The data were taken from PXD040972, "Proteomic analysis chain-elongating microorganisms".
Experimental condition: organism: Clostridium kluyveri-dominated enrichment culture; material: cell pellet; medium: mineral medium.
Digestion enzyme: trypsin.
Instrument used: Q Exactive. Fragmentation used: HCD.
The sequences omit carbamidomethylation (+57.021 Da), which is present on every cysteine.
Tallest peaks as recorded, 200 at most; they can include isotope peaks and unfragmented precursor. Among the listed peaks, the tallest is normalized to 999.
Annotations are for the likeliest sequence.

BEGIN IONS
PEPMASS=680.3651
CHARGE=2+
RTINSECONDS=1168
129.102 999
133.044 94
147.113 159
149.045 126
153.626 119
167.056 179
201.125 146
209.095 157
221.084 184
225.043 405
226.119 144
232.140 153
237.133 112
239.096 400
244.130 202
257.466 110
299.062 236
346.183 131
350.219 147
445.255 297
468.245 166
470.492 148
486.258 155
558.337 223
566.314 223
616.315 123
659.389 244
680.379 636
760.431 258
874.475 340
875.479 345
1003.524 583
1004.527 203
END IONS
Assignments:
| m/z | ion |
|---|---|
| 232.140 | y2 +GR |
| 346.183 | y3 +N |
| 445.255 | y4 +V |
| 558.337 | y5 +I |
| 659.389 | y6 +T |
| 760.431 | y7 +T |
| 874.475 | y8 +N |
| 1003.524 | y9 +E |
| 566.314 | y10^2+ +K |
| 486.258 | b4 |
| 468.245 | b4-18 |
| 201.125 | a2 |
| 875.479 | y8 iso1 |
| 1004.527 | y9 iso1 |
Assignment: IDKENTTIVNGR
ID confidence: 0.99
Mods: none
Theoretical neutral mass: 1358.7154 Da
Error: +0.2 ppm
Matched intensity: 43%
Backbone bonds with an ion: 9 of 11
Observed mass: 1358.716 Da
Order not fixed by the main ion series: I1-D2, G11-R12